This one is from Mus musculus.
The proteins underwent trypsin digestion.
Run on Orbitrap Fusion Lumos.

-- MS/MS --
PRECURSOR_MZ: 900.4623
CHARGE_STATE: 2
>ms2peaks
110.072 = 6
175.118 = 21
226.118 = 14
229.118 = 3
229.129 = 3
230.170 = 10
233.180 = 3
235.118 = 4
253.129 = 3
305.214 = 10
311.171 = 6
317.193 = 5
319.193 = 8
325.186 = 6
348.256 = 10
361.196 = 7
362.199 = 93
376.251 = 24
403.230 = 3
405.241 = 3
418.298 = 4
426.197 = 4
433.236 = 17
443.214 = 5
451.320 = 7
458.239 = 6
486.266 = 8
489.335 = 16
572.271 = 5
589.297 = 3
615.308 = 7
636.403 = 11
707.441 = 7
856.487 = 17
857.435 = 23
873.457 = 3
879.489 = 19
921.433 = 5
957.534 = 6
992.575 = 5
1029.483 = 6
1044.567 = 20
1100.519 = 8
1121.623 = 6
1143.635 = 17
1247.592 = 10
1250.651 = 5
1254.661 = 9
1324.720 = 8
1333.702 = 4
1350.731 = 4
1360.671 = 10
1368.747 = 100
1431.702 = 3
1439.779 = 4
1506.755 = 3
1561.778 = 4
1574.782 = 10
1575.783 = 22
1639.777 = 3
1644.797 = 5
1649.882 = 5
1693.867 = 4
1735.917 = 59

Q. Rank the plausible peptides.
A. (tmtpro)-ALFAGDIEEM(ox)VER
Conf.: 99%

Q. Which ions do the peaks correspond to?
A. 175.118 (y1), 305.214 (tag ion), 348.256 (a1), 376.251 (b1), 403.230 (y3), 486.266 (y4-CH4SO), 489.335 (b2), 615.308 (y5-CH4SO), 636.403 (b3), 707.441 (b4), 857.435 (y7-CH4SO), 879.489 (b6), 921.433 (y7), 992.575 (b7), 1029.483 (y9-CH4SO), 1100.519 (y10-CH4SO), 1121.623 (b8), 1247.592 (y11-CH4SO), 1250.651 (b9), 1333.702 (b10-CH4SO), 1360.671 (y12-CH4SO)

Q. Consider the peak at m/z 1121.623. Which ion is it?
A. The identity of the m/z 1121.623 peak is b8: the first 8 residues (ALFAGDIE), charge 1+.